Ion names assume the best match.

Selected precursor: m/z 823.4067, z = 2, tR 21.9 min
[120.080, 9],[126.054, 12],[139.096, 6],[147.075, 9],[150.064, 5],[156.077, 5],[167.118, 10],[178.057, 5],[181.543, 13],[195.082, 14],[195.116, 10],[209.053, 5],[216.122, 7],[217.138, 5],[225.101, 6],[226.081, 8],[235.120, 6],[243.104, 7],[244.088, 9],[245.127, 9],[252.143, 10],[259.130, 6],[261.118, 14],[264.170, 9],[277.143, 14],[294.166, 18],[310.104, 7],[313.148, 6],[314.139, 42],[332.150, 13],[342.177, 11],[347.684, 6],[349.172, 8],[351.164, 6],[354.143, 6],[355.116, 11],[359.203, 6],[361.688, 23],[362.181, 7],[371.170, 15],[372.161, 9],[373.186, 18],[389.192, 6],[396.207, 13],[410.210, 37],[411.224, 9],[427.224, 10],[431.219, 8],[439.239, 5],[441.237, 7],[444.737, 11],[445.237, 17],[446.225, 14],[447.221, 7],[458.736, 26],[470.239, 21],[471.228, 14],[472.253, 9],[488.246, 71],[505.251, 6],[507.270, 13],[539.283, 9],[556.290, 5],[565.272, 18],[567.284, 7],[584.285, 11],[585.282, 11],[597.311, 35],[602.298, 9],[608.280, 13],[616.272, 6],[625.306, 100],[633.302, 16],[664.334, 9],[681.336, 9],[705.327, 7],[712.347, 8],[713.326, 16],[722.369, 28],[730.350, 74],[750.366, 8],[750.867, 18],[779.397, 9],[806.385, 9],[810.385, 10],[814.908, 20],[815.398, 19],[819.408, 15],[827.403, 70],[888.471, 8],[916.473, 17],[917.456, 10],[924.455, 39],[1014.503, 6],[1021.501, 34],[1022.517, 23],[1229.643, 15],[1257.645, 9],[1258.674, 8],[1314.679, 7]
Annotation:
mz,ion
147.075,y1 +Q
261.118,y2 +N
633.302,y5 +PFQ
730.350,y6 +P
827.403,y7 +P
924.455,y8 +P
1021.501,y9 +P
1314.679,y11 +RH
332.150,b3 +GHH
488.246,b4 +R
625.306,b5 +H
722.369,b6 +P
819.408,b7 +P
410.210,b7++
916.473,b8 +P
458.736,b8++
507.270,b9++ +P
1257.645,b11 +PF
750.366,b13++ +QN
371.170,y3-H2O
616.272,y5-NH3
713.326,y6-NH3
810.385,y7-NH3
314.139,b3-H2O
470.239,b4-H2O
471.228,b4-NH3
608.280,b5-NH3
705.327,b6-NH3
597.311,a5
888.471,a8
1229.643,a11
814.908,parent-NH3++
235.120,internal-HP
245.127,internal-PF
294.166,internal-HR
373.186,internal-PFQ
584.285,internal-PPFQN
681.336,internal-PPPFQN
120.080,Imm-F
Peptide candidates:
1. GHHRHPPPPPFQNQ, probability 99%
Modifications: none
Explained intensity: 61%
Protein: Proline-rich protein 4 (PRR4, Q16378)
Order not shown by the fragments: G1-H3, P10-F11

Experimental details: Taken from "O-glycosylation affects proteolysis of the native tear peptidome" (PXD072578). Organism: Homo sapiens. Endogenous (native) tear fluid peptides were profiled to characterise circulating O-glycopeptides and how O-glycan proximity affects proteolytic cleavage. Tear fluid from two individual donors and one pooled sample was analysed label-free without enzymatic digestion. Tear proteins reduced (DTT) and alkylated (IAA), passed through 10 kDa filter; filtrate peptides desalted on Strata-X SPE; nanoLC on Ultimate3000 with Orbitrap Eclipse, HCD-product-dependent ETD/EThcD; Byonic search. Conditions of this sample: material: tear fluid; extract: endogenous peptides (10 kDa filtrate). The spectra come from peptides that were not subjected to protease digestion. Precursors were fragmented using HCD; instrument: Orbitrap Eclipse.